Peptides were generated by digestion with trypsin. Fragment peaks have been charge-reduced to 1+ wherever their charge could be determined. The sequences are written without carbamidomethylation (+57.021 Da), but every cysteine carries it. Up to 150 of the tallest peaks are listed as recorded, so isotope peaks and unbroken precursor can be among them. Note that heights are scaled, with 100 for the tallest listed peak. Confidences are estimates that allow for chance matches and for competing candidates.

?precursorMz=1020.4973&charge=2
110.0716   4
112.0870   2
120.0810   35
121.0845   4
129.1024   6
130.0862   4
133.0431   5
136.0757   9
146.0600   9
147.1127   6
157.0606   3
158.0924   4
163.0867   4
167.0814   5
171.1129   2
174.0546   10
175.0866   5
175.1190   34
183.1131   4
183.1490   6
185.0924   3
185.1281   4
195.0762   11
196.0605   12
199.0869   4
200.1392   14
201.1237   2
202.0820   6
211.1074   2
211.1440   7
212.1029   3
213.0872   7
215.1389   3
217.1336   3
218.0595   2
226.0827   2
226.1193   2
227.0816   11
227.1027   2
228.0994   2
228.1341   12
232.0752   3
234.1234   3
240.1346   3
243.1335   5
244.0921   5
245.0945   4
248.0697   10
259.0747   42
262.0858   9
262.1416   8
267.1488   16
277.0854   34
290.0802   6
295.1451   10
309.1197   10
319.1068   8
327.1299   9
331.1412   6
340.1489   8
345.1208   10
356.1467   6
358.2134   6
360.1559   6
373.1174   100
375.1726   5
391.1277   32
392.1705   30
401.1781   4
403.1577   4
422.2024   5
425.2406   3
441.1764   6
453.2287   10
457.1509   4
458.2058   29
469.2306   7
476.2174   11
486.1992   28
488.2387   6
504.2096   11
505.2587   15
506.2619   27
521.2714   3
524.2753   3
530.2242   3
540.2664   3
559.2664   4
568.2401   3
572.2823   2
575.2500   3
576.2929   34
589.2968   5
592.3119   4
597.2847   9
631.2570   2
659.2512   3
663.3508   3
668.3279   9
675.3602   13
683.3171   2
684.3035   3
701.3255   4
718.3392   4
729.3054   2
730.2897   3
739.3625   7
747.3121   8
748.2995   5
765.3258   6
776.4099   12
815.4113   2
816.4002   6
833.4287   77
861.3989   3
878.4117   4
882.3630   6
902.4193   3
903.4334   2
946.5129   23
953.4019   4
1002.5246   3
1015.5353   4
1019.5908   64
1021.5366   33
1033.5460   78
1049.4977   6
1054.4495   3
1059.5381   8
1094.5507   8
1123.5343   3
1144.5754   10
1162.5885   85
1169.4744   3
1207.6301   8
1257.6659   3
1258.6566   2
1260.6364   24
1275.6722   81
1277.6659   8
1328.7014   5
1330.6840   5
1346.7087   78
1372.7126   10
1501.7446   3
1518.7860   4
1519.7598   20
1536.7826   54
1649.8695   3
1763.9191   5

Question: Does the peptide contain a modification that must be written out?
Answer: Yes. What should be reported: oxidation on M2 and oxidation to kynurenine on W5.

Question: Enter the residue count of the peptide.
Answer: 18 residues in total.

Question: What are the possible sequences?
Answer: EM(ox)NLW(kyn)ALESIGTVALGCR
Chance of being right: 90%
Runners-up: none in contention

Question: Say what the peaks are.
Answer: 112.0870: immonium R-NH3; 133.0431: immonium C(cam); 158.0924: y_1-NH3; 171.1129: int(IG); 175.1190: y_1; 183.1131: int(SI-H2O); 185.1281: int(AL); 200.1392: int(NL-CO); 201.1237: int(SI); 213.0872: b_2-CH4SO; 215.1389: int(LE-CO); 218.0595: int(GC); 228.1341: int(NL); 243.1335: int(LE); 259.0747: b_2-H2O; 262.0858: int(M(ox)N); 277.0854: b_2; 327.1299: b_3-CH4SO; 331.1412: int(LGC); 373.1174: b_3-H2O; 375.1726: int(M(ox)NL); 391.1277: b_3; 392.1705: y_3; 476.2174: a_4; 486.1992: b_4-H2O; 504.2096: b_4; 505.2587: y_4; 559.2664: y_5-NH3; 576.2929: y_5; 675.3602: y_6; 701.3255: b_6-CH4SO; 747.3121: b_6-H2O; 748.2995: b_6-NH3; 765.3258: b_6; 776.4099: y_7; 815.4113: y_8-H2O; 816.4002: y_8-NH3; 833.4287: y_8; 878.4117: b_7; 946.5129: y_9; 1015.5353: y_10-H2O; 1033.5460: y_10; 1144.5754: y_11-H2O; 1162.5885: y_11; 1257.6659: y_12-H2O; 1275.6722: y_12; 1328.7014: y_13-H2O; 1346.7087: y_13; 1518.7860: y_14-H2O; 1519.7598: y_14-NH3; 1536.7826: y_14; 1649.8695: y_15; 1763.9191: y_16

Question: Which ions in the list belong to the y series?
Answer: y1, y3, y4, y5, y6, y7, y8, y9, y10, y11, y12, y13, y14, y15 and y16.

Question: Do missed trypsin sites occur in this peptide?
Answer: No missed cleavages.

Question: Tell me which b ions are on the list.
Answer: b2, b3, b4, b6 and b7.